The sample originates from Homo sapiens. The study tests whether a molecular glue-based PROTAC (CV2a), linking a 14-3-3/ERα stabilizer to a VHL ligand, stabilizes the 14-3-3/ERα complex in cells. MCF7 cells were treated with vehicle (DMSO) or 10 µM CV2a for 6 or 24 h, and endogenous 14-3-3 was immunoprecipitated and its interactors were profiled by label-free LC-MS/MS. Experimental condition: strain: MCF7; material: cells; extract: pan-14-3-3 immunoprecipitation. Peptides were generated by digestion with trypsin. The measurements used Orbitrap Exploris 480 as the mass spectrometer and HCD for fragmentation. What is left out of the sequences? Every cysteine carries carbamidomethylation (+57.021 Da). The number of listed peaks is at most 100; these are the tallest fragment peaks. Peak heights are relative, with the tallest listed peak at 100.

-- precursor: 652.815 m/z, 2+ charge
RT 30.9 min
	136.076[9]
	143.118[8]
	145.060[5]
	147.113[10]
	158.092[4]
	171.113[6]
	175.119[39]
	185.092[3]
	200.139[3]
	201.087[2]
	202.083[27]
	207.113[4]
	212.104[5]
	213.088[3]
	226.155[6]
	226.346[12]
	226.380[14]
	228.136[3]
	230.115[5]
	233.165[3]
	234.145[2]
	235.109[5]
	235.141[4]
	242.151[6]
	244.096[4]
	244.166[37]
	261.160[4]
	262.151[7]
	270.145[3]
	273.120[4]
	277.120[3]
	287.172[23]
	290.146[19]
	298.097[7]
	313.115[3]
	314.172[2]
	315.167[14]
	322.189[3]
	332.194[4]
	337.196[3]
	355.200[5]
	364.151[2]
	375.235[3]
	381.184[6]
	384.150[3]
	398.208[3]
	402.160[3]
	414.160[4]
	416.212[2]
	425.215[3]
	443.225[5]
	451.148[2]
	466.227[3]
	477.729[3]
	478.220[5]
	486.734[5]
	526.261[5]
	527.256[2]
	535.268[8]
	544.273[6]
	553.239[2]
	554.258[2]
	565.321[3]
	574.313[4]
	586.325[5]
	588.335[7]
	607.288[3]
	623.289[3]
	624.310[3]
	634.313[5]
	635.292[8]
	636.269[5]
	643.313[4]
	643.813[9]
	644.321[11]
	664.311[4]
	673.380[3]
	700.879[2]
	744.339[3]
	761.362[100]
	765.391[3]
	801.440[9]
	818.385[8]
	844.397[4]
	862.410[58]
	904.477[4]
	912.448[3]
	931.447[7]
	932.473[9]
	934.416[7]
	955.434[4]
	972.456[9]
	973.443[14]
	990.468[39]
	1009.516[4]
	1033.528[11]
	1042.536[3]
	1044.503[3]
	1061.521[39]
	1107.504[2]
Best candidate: SGGLQTPECLSR, probability 99%
Formula: C52H89N17O20S; Calculated monoisotopic mass: 1303.6190 Da; Intensity explained: 53%; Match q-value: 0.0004; Taxon: Homo sapiens; Observed mass: 1303.615 Da
Peak labels: 761.36 [y6]; 862.41 [y7]; 990.47 [y8]; 175.12 [y1]; 202.08 [b3]; 287.17 [a4]; 973.44 [y8-NH3]; 315.17 [b4]; 644.32 [p-H2O 2+ M+1]; 972.46 [y8-H2O]; 643.81 [p-H2O 2+]; 143.12 [GL-CO internal]; 535.27 [y4]; 262.15 [y2]; 171.11 [GL internal]; 544.27 [b6]; 381.18 [y6 2+]; 242.15 [LQ internal]; 486.73 [y8-H2O 2+]; 526.26 [b6-H2O]; 212.10 [QT-H2O internal]; 230.12 [QT internal]; 145.06 [b2]; 443.23 [b5]; 844.40 [y7-H2O]; 158.09 [y1-NH3]; 664.31 [y5]; 228.14 [GGL internal]; 425.22 [b5-H2O]; 744.34 [y6-NH3]; 375.24 [y3]